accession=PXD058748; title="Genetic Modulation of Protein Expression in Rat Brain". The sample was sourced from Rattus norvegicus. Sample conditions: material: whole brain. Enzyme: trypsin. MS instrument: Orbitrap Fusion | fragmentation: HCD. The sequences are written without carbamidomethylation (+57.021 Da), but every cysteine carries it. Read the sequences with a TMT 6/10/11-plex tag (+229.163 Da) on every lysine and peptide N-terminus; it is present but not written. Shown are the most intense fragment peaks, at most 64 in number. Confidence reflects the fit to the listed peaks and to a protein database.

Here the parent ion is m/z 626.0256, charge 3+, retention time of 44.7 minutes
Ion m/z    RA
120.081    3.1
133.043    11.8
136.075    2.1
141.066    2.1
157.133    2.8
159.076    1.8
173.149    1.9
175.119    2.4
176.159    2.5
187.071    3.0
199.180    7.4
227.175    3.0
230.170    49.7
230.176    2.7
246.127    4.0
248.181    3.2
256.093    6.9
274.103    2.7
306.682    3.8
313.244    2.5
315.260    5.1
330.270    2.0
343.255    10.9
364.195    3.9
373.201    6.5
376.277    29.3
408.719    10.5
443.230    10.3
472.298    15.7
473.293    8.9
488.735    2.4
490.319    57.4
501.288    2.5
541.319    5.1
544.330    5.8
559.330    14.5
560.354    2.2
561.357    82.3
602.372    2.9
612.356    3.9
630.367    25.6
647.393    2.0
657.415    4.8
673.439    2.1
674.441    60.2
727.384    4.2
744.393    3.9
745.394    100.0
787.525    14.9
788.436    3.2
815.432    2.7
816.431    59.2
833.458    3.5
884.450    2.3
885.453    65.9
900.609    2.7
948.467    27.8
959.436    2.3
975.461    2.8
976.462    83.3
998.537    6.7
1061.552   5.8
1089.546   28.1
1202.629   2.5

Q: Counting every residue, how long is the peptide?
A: It has 13 residues.

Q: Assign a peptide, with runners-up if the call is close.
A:
1. IESADACLILANK | confident

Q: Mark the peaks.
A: 133.043 immonium C(cam), 141.066 internal-SA-18, 159.076 internal-SA, 187.071 internal-AD, 199.180 internal-LI-28, 227.175 internal-LI, 230.170 whole tag, 256.093 internal-SAD-18, 274.103 internal-SAD, 315.260 a1, 343.255 b1, 376.277 y1, 472.298 b2, 473.293 y2-17, 490.319 y2, 541.319 b3-18, 544.330 y3-17, 559.330 b3, 561.357 y3, 602.372 a4, 612.356 b4-18, 630.367 b4, 657.415 y4-17, 674.441 y4, 727.384 b5-18, 745.394 b5, 787.525 y5, 788.436 a6, 816.431 b6, 900.609 y6, 948.467 a7, 976.462 b7, 1061.552 a8, 1089.546 b8, 1202.629 b9

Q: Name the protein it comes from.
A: Calcium-activated potassium channel subunit alpha-1 (Kcnma1, Q62976), residues 482 to 494; it is shared, with other genes numbering 1.

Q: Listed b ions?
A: b1, b2, b3, b4, b5, b6, b7, b8 and b9.

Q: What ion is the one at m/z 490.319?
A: The ion at m/z 490.319 is y2, corresponding to the last 2 residues (NK), charge 1+.